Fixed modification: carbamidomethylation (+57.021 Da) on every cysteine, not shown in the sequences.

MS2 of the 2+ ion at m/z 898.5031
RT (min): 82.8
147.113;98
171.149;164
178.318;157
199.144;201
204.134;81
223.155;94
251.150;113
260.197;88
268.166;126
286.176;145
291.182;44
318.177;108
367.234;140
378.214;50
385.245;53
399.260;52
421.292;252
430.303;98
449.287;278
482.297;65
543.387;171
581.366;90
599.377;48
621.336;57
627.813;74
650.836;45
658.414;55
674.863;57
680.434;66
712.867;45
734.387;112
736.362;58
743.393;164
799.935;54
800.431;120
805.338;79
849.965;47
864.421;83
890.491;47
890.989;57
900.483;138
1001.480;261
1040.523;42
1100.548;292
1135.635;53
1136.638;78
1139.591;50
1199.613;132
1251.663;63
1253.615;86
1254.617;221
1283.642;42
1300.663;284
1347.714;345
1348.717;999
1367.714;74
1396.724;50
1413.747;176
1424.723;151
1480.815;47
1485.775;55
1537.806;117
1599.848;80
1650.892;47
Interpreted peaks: 1347.71: y(12); 449.29: b(4); 421.29: a(4); 199.14: b(2); 543.39: y(5); 171.15: a(2); 147.11: y(1); 430.30: y(4); 260.20: y(2); 1253.62: b(11); 658.41: y(6); 1135.64: y(10)
Proposed peptide: VVLHPN[Deamidated]YSQVDIGLIK
Conf.: 0.90
Runners-up: VVLHPNYSQ[Deamidated]VDIGLIK 0.05
Modifications: deamidation on N6 | Molecular formula: C83H134N20O24 | Calculated mass: 1794.9880 Da | Bonds covered: 8 of 15 | Observed mass: 1794.992 Da | Residues whose order the peaks leave open: L3-H4, P5-N6, Y7-V10, G13-L14

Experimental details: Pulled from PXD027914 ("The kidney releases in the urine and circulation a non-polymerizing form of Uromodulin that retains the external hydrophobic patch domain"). organism=Homo sapiens. Sample details: method: Orbitrap Fusion Lumos, trypsin digest, EThcD. The sample was digested using trypsin. Fragmentation: HCD.